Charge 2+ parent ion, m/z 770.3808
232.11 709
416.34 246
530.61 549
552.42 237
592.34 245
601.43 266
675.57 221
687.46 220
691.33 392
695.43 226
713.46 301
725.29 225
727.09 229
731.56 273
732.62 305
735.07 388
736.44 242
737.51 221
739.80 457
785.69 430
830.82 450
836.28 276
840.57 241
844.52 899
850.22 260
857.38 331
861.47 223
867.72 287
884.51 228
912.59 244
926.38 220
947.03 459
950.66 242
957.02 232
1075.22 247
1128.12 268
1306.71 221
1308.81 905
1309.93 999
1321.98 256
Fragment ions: y2 +GR = 232.11, y7 = 675.57, y8^2+ +R = 416.34, y10^2+ +VE = 530.61, y12 +FD = 1321.98, b12 = 1308.81, y6-NH3 = 601.43, b6-H2O = 691.33, a5 = 552.42
Best candidate: FAFDVERGTGIDGR
Conf.: 90%
PTMs: none | Error: -0.5 ppm | Matched intensity: 27% | Organism: Haloferax volcanii | Neutral mass: 1538.747 Da

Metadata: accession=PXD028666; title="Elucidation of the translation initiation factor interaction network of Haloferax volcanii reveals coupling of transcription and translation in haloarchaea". This sample is of Haloferax volcanii origin. The study maps the protein-protein interaction network of archaeal translation initiation factors and RNA polymerase subunits in Haloferax volcanii. N-terminally His6-tagged baits were overproduced in deletion or wild-type strains, affinity isolated under high salt, and co-isolated proteins identified by LC-MS/MS, with DHFR-overproducing and empty-vector strains as negative controls, in three biological replicates. Experimental condition: material: cytoplasmic extract, nickel affinity eluate; extract: His6-tag co-affinity isolation, tryptic digest. Proteolysis was carried out with trypsin. The measurements used LTQ Orbitrap Velos as the mass spectrometer and CID for fragmentation. Fragment masses are of low resolution, good to about 0.5 m/z.